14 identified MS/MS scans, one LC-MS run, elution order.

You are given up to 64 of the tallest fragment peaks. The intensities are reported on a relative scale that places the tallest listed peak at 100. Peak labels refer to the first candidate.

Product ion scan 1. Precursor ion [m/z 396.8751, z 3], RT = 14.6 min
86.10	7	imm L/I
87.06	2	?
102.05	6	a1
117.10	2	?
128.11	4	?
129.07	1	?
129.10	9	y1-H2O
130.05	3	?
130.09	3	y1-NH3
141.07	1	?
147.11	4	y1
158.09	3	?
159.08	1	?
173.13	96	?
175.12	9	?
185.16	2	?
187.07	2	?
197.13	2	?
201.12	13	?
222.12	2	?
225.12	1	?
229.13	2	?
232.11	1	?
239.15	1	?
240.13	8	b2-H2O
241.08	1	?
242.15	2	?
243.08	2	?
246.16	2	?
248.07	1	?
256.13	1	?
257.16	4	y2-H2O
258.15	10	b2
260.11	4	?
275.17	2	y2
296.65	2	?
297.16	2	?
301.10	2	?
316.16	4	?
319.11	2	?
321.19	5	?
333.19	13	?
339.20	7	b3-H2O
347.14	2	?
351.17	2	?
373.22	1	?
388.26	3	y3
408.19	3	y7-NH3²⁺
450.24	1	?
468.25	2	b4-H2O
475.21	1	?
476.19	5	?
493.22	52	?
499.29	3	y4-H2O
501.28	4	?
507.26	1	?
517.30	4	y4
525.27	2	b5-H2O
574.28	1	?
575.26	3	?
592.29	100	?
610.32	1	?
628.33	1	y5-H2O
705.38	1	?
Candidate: EKVEGEELQK (0.90)
Chemical formula: C50H85N13O20 | Calculated mass: 1187.6034 Da | Precursor mass error: +0.1 ppm | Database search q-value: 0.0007 | Residues the ladder does not order: E1-K2, V3-E6

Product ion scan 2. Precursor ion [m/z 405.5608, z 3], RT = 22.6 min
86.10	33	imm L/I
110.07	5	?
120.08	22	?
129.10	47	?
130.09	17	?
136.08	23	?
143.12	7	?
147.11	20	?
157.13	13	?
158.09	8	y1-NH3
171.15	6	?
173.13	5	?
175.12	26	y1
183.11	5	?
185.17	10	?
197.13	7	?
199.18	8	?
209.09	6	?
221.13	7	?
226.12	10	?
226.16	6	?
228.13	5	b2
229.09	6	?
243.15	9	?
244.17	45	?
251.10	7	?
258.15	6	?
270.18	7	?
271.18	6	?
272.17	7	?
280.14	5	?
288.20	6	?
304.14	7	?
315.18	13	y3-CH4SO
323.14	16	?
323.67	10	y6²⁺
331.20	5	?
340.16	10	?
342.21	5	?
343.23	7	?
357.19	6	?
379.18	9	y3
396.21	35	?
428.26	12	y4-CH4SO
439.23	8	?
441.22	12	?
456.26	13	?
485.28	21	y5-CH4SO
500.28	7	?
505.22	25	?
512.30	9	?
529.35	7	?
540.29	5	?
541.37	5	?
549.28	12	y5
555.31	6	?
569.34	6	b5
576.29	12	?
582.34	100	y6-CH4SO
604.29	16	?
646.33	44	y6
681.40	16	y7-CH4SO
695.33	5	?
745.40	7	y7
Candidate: INNKVPGLGM[Oxidation]R (0.99)
Chemical formula: C51H91N17O15S | Calculated mass: 1213.6601 Da | Precursor mass error: +0.4 ppm | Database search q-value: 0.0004 | Residues the ladder does not order: I1-N2, N3-K4, G7-L8, G9-M10
Probably co-isolated: RM[Oxidation]SNVAVVVPK, 3+, precursor 405.90. Ions: 147.11 y1; 244.17 y2; 304.14 b2; 343.23 y3; 505.22 b4; 541.37 y5; 604.29 b5

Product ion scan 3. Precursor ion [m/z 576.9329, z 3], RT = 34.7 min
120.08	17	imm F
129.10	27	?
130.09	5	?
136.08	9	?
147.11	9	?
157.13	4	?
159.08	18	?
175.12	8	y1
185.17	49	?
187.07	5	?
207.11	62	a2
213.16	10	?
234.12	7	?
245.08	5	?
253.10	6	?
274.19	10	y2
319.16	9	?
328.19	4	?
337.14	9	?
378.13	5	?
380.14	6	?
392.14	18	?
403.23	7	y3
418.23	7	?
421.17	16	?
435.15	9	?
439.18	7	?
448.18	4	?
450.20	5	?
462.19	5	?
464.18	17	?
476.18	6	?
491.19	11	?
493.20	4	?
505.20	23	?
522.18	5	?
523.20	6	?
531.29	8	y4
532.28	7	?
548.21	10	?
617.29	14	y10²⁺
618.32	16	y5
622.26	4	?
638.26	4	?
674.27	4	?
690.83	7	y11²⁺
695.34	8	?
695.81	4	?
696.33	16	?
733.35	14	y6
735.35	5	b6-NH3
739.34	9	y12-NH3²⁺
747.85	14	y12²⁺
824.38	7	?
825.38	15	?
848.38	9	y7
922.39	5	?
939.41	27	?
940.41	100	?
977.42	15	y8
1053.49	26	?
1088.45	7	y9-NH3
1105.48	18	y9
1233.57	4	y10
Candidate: SFNFKQEDDSQEVR (0.99)
Chemical formula: C73H109N21O28 | Calculated mass: 1727.7751 Da | Precursor mass error: +1.0 ppm | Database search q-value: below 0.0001 | Residues the ladder does not order: S1-F2
Probably co-isolated: VLDEYNVGDK, 2+, precursor 576.28. Ions: 147.11 y1; 213.16 b2; 319.16 y3; 328.19 b3; 418.23 y4; 532.28 y5; 695.34 y6; 824.38 y7; 939.41 y8

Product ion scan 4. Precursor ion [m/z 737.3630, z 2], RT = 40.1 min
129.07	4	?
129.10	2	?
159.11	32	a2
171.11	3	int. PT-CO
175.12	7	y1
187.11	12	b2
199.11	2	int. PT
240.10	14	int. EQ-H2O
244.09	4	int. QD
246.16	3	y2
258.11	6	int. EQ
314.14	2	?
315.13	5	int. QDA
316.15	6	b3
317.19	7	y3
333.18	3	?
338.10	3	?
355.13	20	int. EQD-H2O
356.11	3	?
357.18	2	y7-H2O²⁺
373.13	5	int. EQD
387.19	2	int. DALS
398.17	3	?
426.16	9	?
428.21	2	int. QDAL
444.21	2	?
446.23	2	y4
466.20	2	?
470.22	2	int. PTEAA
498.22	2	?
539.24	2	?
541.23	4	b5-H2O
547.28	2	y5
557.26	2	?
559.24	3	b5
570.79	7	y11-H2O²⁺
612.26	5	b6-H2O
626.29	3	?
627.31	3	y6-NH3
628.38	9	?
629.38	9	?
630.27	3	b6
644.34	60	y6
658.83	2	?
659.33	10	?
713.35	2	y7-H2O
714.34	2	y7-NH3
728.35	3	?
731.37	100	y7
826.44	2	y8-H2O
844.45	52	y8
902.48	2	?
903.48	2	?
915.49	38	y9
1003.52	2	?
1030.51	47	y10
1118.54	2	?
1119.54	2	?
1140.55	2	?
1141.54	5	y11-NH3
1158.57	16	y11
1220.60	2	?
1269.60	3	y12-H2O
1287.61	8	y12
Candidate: SVEQDALSPTEAAR (0.99)
Chemical formula: C60H100N18O25 | Calculated mass: 1472.7107 Da | Precursor mass error: +0.5 ppm | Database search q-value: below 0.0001 | Residues the ladder does not order: S1-V2

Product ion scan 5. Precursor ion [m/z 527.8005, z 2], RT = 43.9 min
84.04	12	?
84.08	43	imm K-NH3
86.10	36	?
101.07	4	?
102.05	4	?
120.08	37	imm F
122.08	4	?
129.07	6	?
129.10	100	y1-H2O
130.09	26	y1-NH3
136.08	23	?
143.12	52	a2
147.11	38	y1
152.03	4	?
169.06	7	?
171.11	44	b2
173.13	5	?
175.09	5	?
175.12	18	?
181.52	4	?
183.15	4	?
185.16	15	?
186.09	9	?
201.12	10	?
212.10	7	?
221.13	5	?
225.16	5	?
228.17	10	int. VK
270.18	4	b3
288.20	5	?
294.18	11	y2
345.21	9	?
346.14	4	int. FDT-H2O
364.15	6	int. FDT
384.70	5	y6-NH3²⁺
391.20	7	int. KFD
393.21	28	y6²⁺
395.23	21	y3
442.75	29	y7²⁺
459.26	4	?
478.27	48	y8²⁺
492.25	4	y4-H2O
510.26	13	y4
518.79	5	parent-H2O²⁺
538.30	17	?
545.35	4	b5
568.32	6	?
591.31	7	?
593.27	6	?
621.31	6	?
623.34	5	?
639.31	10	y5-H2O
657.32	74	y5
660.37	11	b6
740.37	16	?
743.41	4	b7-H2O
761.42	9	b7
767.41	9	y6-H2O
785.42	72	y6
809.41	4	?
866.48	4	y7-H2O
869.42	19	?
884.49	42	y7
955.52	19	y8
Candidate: VAVKFDTFK (0.99)
Chemical formula: C51H79N11O13 | Calculated mass: 1053.5859 Da | Precursor mass error: +0.5 ppm | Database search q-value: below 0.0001 | Residues the ladder does not order: none

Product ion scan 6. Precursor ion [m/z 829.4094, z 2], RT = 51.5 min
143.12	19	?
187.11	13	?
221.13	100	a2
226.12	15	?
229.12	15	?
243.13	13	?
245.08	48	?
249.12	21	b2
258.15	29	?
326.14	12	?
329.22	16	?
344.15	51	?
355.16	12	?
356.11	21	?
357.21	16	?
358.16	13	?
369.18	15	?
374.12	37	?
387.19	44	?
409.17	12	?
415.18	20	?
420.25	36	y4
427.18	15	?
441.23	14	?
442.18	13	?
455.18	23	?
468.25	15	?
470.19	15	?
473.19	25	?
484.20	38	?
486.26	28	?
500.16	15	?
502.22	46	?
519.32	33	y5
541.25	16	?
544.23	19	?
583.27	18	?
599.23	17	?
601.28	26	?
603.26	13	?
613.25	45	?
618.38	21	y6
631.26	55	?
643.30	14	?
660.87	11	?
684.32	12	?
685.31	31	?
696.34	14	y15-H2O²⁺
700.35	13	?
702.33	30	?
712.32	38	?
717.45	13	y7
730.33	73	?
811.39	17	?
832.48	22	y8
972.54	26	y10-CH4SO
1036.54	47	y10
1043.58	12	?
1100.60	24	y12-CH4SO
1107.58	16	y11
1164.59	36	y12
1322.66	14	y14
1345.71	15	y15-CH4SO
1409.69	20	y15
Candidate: TFSGTGAGM[Oxidation]DVVVSSVK (0.99)
Chemical formula: C70H116N18O26S | Calculated mass: 1656.8029 Da | Precursor mass error: +0.8 ppm | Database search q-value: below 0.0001 | Residues the ladder does not order: T1-F2, G4-T5, G8-M9, S14-K17

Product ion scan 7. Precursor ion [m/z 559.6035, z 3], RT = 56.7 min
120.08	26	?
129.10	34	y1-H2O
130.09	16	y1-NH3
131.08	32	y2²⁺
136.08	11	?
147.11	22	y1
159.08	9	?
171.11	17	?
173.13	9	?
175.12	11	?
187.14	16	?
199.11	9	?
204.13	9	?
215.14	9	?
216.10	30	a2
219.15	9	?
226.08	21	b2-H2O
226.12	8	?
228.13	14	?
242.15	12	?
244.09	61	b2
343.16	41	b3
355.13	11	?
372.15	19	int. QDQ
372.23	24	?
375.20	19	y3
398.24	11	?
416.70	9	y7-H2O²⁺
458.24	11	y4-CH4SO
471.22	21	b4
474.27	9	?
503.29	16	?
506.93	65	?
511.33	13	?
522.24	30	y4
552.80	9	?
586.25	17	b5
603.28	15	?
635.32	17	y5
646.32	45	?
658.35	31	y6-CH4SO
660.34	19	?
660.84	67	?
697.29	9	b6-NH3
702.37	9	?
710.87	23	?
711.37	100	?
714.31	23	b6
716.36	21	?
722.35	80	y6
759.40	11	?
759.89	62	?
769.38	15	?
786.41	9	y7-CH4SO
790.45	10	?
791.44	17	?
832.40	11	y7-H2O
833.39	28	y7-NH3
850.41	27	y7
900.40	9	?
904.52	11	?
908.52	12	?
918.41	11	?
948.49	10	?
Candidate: NEVQDQLQSLM[Oxidation]NNK (0.99)
Chemical formula: C67H113N21O27S | Calculated mass: 1675.7835 Da | Precursor mass error: +3.1 ppm | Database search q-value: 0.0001 | Residues the ladder does not order: N1-E2

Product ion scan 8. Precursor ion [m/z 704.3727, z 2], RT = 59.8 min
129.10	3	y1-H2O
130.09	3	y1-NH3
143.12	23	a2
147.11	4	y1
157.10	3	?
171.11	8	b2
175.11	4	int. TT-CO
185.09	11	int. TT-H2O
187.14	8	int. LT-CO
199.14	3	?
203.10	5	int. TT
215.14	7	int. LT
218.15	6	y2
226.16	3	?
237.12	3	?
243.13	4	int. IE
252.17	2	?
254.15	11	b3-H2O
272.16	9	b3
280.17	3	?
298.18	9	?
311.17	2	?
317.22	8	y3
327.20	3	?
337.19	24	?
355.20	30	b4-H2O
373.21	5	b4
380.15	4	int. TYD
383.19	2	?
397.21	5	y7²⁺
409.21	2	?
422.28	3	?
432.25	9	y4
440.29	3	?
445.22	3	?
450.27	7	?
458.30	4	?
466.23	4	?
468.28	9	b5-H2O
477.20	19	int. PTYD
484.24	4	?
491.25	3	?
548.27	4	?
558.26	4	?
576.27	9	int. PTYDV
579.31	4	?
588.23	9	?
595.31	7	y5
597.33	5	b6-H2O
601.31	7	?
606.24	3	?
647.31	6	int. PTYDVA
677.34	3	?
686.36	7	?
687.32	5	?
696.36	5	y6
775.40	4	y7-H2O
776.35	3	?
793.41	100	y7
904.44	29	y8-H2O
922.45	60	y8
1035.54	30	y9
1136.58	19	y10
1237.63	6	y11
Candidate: GLTTIEPTYDVAK (0.99)
Chemical formula: C63H102N14O22 | Calculated mass: 1406.7293 Da | Precursor mass error: +1.1 ppm | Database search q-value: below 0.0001 | Residues the ladder does not order: G1-L2

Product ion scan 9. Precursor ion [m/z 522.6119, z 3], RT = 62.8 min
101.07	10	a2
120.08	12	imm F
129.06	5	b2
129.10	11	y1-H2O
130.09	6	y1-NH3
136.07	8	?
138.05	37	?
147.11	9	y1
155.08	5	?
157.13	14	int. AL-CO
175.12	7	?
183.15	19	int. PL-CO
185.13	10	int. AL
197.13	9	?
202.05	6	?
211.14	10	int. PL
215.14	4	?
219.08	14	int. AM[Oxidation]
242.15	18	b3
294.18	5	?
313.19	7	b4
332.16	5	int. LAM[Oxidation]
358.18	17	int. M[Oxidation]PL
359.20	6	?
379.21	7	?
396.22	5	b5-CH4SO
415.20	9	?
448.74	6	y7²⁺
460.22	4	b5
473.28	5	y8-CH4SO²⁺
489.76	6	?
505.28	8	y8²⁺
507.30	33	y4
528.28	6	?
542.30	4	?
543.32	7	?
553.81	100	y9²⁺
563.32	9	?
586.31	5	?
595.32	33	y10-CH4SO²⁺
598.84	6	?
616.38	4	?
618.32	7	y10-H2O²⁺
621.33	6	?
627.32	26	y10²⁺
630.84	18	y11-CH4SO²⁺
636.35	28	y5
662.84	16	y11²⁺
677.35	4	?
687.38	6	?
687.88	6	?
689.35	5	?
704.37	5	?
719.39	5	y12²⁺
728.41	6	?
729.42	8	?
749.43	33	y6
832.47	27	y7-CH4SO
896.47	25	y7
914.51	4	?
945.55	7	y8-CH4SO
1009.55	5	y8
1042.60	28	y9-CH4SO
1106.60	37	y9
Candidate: GALAM[Oxidation]PLM[Oxidation]IEGFRK (0.99)
Chemical formula: C69H116N18O19S2 | Calculated mass: 1564.8106 Da | Precursor mass error: +2.1 ppm | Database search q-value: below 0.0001 | Residues the ladder does not order: G1-A2, G11-R13

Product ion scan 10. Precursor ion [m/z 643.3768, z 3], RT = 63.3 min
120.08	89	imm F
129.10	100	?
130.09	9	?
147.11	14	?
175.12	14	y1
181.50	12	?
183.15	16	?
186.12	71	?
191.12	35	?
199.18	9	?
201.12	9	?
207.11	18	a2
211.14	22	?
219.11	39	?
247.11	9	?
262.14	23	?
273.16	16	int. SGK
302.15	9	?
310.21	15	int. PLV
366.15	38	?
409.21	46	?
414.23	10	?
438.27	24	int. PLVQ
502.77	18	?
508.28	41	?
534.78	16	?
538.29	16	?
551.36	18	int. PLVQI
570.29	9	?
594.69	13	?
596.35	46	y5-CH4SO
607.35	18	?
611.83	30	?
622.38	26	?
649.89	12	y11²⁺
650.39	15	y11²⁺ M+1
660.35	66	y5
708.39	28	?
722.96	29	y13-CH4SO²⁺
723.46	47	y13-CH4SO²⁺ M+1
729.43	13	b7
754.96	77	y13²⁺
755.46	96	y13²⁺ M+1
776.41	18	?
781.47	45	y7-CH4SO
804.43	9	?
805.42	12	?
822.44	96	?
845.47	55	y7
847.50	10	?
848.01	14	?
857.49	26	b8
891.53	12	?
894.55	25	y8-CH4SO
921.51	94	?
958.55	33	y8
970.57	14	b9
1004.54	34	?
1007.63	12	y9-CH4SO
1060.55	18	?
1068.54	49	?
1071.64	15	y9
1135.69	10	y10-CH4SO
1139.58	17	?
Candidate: FSGKPLVQILGKPM[Oxidation]IQR (0.99)
Chemical formula: C88H150N24O22S | Calculated mass: 1927.1077 Da | Precursor mass error: +0.4 ppm | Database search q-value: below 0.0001 | Residues the ladder does not order: F1-K4, P5-L6, G11-K12, P13-Q16
Probably co-isolated: FAM[Oxidation]VNTVVFDK, 2+, precursor 643.83. Ions: 147.11 y1; 219.11 b2; 262.14 y2; 366.15 b3; 409.21 y3; 508.28 y4; 607.35 y5; 708.39 y6; 822.44 y7; 921.51 y8; 1068.54 y9; 1139.58 y10

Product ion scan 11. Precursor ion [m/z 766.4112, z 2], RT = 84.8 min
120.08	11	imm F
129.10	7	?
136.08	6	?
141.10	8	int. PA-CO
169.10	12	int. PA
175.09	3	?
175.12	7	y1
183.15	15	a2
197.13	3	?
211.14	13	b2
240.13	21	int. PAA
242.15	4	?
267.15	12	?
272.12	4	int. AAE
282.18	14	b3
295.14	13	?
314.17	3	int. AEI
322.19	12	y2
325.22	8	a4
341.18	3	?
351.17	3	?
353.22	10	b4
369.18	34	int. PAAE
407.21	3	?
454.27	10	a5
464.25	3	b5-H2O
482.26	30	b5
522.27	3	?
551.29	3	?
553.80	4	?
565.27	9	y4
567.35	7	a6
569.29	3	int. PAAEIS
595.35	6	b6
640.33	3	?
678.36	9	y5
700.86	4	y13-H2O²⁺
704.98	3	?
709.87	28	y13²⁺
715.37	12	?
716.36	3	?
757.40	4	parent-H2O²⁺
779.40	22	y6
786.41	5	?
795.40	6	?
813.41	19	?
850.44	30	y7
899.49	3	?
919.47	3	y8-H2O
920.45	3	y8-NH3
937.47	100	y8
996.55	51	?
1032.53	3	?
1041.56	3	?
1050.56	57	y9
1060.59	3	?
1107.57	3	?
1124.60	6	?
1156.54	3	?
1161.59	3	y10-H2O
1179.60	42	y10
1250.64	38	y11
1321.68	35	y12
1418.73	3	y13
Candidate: LPAAEISATINEFR (0.99)
Chemical formula: C68H110N18O22 | Calculated mass: 1530.8042 Da | Precursor mass error: +2.4 ppm | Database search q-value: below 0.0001 | Residues the ladder does not order: N11-E12

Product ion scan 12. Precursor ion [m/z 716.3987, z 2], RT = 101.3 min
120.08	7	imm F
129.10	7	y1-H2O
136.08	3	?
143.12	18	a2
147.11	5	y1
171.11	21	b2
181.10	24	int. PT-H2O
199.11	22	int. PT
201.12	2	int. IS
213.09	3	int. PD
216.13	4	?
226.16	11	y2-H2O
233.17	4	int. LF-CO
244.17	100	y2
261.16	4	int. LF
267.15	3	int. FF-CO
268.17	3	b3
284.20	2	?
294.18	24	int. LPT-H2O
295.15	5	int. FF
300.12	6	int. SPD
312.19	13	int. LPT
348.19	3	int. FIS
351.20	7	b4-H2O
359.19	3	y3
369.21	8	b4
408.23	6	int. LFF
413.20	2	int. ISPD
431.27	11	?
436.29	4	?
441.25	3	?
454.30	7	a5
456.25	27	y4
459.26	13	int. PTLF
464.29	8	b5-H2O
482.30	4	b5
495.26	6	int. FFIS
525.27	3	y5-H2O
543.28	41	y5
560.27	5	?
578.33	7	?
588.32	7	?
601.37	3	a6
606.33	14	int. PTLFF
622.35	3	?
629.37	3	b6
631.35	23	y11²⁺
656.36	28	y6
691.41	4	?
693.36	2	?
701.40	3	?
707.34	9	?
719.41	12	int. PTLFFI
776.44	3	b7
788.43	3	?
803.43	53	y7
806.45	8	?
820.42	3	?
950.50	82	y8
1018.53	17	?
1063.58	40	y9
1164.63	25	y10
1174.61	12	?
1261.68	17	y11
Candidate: GLPTLFFISPDPK (0.99)
Chemical formula: C70H106N14O18 | Calculated mass: 1430.7810 Da | Precursor mass error: +1.3 ppm | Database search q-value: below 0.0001 | Residues the ladder does not order: G1-L2

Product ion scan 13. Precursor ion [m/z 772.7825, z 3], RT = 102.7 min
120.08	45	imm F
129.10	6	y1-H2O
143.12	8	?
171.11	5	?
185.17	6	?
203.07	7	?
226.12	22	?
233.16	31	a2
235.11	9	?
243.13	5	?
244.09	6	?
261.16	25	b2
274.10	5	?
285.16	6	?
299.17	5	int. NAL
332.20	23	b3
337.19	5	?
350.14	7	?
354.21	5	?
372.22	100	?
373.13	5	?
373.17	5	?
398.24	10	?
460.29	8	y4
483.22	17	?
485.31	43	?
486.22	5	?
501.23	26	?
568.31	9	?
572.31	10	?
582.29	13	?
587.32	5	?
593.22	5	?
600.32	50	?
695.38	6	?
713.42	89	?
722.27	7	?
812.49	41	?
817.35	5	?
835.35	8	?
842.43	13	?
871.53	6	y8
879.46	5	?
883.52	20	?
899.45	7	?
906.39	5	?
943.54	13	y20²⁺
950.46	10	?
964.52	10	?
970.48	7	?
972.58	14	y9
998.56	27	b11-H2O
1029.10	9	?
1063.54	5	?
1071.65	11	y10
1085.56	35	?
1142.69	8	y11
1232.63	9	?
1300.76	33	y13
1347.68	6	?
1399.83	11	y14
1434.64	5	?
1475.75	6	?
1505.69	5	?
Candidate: LFAVGTGASLVGTAVTNALINAKK (0.90)
Chemical formula: C104H178N28O31 | Calculated mass: 2315.3213 Da | Precursor mass error: +1.9 ppm | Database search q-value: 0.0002 | Residues the ladder does not order: L1-F2, G5-L10, G12-T13, N17-I20, N21-K24
Probably co-isolated: SDLGGAVIEGADFSDAVLDLPQK, 3+, precursor 773.06. Ions: 203.07 b2; 372.22 y3; 373.17 b4; 485.31 y4; 501.23 b6; 713.42 y6; 812.49 y7; 883.52 y8; 899.45 b10; 970.48 b11; 1347.68 y12; 1434.64 b15; 1475.75 y14; 1505.69 b16

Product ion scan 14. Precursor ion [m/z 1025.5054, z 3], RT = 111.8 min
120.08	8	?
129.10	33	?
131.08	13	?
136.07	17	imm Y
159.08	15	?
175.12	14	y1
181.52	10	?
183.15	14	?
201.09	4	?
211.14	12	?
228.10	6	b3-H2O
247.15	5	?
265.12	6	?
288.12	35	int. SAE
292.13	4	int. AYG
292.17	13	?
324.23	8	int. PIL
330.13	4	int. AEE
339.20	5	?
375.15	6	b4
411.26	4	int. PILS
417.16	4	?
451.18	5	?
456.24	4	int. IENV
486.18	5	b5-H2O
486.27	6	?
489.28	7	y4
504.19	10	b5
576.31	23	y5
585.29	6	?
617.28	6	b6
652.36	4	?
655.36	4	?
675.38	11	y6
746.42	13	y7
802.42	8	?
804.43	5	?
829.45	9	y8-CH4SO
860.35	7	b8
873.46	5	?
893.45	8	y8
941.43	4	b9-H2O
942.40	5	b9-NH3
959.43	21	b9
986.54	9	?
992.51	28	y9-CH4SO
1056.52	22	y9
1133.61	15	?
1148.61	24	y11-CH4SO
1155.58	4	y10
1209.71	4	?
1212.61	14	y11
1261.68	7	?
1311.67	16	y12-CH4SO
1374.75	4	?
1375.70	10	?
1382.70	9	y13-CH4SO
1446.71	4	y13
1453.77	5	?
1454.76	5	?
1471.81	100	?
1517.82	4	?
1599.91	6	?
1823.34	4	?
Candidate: SSAEEIENVPILSTSAAYGVYM[Oxidation]AVSSNLR (0.99)
Chemical formula: C132H212N34O48S | Calculated mass: 3073.4914 Da | Precursor mass error: +1.0 ppm | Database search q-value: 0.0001 | Residues the ladder does not order: S1-E4, E7-N8, P10-A16, A17-Y18, S26-L28

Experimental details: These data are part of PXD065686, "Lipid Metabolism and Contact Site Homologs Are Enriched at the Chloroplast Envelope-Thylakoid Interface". Species sampled: Lathyrus oleraceus. Conditions of this sample: material: chloroplast membrane fraction; extract: sucrose gradient membrane fraction, in-gel tryptic digest. The peptides come from proteins digested with trypsin. MS used: Orbitrap Eclipse.